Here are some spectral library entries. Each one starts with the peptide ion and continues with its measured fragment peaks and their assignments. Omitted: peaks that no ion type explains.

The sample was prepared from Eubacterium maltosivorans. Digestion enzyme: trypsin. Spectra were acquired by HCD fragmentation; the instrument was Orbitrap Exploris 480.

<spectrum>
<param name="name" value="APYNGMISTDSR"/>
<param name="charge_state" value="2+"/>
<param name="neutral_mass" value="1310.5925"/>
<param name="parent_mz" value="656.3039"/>
<mz>136.076 141.103 169.098 262.151 565.255 612.277 620.787 678.342 866.409 980.441 1143.511</mz>
<I>21 42 54 79 62 32 77 52 63 100 64</I>
<label>"Imm-Y" "a2" "b2" "y2" "y5" "y11-NH3++" "y11++" "y6" "y8" "y9" "y10"</label>
</spectrum>
Confidence: almost certain

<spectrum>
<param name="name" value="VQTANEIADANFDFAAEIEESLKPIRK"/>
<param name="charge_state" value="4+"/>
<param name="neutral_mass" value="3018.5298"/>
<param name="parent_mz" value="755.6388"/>
<mz>120.081 187.070 228.133 497.233 513.350 625.291 641.434 643.301 671.388 706.908 739.364 742.422 815.961 864.971 873.473 942.461 947.014 970.602 1004.022 1088.540 1097.059 1099.641 1123.565 1124.078 1132.583 1133.080 1212.732</mz>
<I>95 20 30 12 52 16 11 91 23 55 21 91 81 17 100 23 61 17 47 16 35 38 12 26 29 48 16</I>
<label>"Imm-F" "internal-AD" "b2" "b5-NH3" "y4" "b6-H2O" "y5" "b6" "y11++" "y12++" "b7-NH3" "y13++" "y14++" "y15-NH3++" "y15++" "b9" "y16++" "y8" "y17++" "y19-NH3++" "y19++" "y9" "y20-H2O++" "y20-NH3++" "y20++" "y20++ iso1" "y10"</label>
</spectrum>
Confidence: almost certain